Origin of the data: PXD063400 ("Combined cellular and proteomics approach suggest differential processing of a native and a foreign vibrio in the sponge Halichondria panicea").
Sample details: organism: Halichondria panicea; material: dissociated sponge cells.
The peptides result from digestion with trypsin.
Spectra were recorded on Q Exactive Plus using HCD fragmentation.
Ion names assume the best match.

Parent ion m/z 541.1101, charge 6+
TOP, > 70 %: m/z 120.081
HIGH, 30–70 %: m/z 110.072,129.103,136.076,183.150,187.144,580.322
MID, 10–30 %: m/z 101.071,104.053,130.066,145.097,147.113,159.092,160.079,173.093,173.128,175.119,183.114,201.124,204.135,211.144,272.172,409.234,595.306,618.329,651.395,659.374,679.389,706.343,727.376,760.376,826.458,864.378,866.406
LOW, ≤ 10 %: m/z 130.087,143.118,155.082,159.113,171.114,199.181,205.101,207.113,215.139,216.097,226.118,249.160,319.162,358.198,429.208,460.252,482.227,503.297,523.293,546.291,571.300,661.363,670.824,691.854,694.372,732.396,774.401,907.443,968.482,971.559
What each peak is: y1 +R = 175.119 | y2 +P = 272.172 | y3 +H = 409.234 | y4 +H = 546.291 | y5 +I = 659.374 | y6 +D = 774.401 | y8 +GH = 968.482 | y12 2+ = 670.824 | y13 2+ +A = 706.343 | b6 = 580.322 | b7 +V = 679.389 | b8 +F = 826.458 | a7 = 651.395 | internal LG-CO = 143.118 | internal AT-CO = 145.097 | internal AT-H2O = 155.082 | internal LG = 171.114 | internal AT = 173.093 | internal SL-CO = 173.128 | internal SL-H2O = 183.114 | internal PI-CO = 183.150 | internal SL = 201.124 | internal PI = 211.144 | internal PAG = 226.118 | immonium Q = 101.071 | immonium H = 110.072 | immonium F = 120.081 | immonium Y = 136.076 | immonium W = 159.092
First choice: RTPPAGVFYQGWSATPIAN[Deamidated]GSLGHDIHHPR via the M+1 peak
Match confidence: highly likely
Mods: deamidation on N19
Elemental formula: C146H214N44O41
Theoretical neutral mass: 3239.6013 Da
Share of listed intensity explained: 60%
Measured neutral mass: 3240.617 Da (M+1 peak)